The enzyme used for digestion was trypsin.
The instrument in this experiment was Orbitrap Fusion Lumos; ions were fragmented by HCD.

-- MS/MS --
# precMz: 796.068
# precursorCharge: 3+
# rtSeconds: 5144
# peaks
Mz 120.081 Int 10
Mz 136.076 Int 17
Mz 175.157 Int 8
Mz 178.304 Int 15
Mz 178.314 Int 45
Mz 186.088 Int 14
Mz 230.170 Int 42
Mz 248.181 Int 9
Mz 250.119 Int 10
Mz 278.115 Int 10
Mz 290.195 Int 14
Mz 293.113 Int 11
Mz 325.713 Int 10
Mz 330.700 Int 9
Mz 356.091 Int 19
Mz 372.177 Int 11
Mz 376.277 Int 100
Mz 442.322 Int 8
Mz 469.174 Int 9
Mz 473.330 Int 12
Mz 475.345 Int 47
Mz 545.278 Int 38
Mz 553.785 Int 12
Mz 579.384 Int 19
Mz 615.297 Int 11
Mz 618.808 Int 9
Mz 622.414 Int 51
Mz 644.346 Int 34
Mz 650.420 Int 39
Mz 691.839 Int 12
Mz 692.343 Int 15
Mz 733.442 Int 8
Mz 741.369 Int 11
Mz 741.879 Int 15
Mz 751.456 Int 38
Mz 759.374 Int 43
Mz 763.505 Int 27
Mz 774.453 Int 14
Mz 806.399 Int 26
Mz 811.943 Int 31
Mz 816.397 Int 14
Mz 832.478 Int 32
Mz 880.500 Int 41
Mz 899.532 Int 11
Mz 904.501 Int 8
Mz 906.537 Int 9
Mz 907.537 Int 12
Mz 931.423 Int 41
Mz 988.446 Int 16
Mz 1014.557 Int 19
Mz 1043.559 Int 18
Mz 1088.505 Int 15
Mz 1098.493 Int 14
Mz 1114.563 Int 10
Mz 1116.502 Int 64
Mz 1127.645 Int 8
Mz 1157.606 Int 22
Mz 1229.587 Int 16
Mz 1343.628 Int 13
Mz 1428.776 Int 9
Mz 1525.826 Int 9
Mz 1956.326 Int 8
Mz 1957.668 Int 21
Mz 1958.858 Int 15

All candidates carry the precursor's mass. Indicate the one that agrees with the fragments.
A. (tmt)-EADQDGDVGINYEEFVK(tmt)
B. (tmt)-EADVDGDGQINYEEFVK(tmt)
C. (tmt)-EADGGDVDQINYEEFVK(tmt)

The answer is B. How many b and y ions match? 11 for A, 16 for B and 12 for C.

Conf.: 0.99
Ion assignments: 376.277 y1; 475.345 y2; 622.414 y3; 751.456 y4; 880.500 y5; 1043.559 y6; 1157.606 y7; 545.278 b3; 644.346 b4; 759.374 b5; 816.397 b6; 931.423 b7; 988.446 b8; 1116.502 b9; 1229.587 b10; 1343.628 b11; 733.442 y4-H2O; 741.369 b5-H2O; 1098.493 b9-H2O; 1088.505 a9; 186.088 GQ internal; 250.119 NY-CO internal; 278.115 NY internal; 293.113 YE internal; 120.081 immonium F; 136.076 immonium Y; 230.170 tag ion